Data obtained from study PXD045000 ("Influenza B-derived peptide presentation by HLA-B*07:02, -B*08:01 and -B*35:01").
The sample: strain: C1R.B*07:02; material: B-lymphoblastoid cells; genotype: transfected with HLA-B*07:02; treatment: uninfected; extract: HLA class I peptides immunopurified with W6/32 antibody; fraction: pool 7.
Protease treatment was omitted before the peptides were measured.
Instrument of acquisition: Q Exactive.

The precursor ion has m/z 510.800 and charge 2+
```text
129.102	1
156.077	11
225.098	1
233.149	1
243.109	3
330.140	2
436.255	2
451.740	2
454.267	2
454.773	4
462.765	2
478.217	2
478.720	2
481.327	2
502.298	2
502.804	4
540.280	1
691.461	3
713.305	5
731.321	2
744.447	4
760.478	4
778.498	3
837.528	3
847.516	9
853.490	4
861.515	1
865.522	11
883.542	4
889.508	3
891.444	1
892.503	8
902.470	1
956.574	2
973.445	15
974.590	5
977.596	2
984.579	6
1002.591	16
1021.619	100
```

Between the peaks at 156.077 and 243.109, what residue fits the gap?
Gap 87.032: serine (S), residue mass 87.032.

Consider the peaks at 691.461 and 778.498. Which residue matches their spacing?
Observed 87.037, residue mass 87.032, matched to serine (S).

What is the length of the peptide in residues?
The peptide is 9 residues long.

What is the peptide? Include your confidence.
- KPRVPLSSH | confident, 99%

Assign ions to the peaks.
865.522 [b8], 156.077 [y1], 847.516 [b8-H2O], 892.503 [y8], 760.478 [b7-H2O], 837.528 [a8], 691.461 [b6], 778.498 [b7], 243.109 [y2], 330.140 [y3], 481.327 [b4], 225.098 [y2-H2O], 540.280 [y5]

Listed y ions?
y1, y2, y3, y5 and y8.

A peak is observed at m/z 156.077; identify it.
At m/z 156.077: y1, corresponding to the last residue (H), charge 1+.

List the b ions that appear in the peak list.
b4, b6, b7 and b8.

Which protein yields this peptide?
Ubiquitin carboxyl-terminal hydrolase 37 (USP37, Q86T82), residues 327 to 335.